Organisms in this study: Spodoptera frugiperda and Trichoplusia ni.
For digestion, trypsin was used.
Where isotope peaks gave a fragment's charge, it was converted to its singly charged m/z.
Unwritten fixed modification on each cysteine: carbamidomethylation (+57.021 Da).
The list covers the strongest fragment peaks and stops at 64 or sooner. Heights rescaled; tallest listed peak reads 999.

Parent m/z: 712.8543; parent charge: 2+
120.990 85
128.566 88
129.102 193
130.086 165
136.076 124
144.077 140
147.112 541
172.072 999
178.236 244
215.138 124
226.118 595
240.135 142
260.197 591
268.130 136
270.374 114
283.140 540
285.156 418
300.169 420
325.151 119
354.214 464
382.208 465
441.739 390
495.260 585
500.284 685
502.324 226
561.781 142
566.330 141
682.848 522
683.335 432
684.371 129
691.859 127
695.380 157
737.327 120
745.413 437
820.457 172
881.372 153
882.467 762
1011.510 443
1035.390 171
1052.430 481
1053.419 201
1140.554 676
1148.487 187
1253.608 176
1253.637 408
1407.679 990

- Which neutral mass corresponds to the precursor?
  The calculation (m/z − 1.00728) × 2 returns 1423.694 Da.

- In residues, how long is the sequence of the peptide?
  Residues: 12.

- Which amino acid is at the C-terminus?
  Lysine, i.e. K.

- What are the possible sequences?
  (carb)-QLEEHGADELLK
How sure: strong
Other candidates: nothing close

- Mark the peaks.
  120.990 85 ?
128.566 88 ?
129.102 193 y1-H2O
130.086 165 y1-NH3
136.076 124 ?
144.077 140 a1
147.112 541 y1
172.072 999 b1
178.236 244 ?
215.138 124 ?
226.118 595 ?
240.135 142 ?
260.197 591 y2
268.130 136 b2-NH3
270.374 114 ?
283.140 540 ?
285.156 418 b2
300.169 420 ?
325.151 119 ?
354.214 464 ?
382.208 465 ?
441.739 390 y8++
495.260 585 ?
500.284 685 ?
502.324 226 y4
561.781 142 y10-H2O++
566.330 141 ?
682.848 522 ?
683.335 432 ?
684.371 129 ?
691.859 127 ?
695.380 157 ?
737.327 120 b6
745.413 437 y7
820.457 172 ?
881.372 153 ?
882.467 762 y8
1011.510 443 y9
1035.390 171 ?
1052.430 481 b9
1053.419 201 ?
1140.554 676 y10
1148.487 187 b10-NH3
1253.608 176 ?
1253.637 408 y11
1407.679 990 ?

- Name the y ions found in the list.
  y1, y2, y4, y7, y8, y9, y10 and y11.